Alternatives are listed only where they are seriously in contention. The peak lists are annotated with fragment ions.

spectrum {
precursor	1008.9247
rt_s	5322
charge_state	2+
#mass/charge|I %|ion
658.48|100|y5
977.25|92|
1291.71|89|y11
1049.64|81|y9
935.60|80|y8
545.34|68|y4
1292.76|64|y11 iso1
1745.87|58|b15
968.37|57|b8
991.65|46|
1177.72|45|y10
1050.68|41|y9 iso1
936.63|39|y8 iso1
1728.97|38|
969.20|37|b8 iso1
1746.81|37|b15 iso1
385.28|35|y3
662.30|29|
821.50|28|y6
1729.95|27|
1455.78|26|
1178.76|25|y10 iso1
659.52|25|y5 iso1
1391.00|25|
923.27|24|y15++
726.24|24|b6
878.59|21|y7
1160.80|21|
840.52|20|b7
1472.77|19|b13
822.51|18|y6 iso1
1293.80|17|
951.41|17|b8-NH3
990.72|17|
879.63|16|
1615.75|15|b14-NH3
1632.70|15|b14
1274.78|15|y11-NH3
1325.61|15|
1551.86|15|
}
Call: GDM(ox)M(ox)C(cam)VNQNGGYLC(cam)IPR
ID confidence: 99%
Theoretical neutral mass: 2015.8322 Da | Precursor mass error: +1.3 ppm | Bond coverage: 11 of 16 | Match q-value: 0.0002 | Protein match: Fibulin-5 (FBLN5, Q9UBX5) | Protein positions: 55-71 | Protein's organism: Homo sapiens

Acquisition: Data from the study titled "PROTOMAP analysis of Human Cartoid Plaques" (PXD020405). This sample is of Homo sapiens origin. The protease used was trypsin. The technique used to fragment the peptides was CID. Low-resolution MS/MS; allow 0.5 m/z on fragment masses.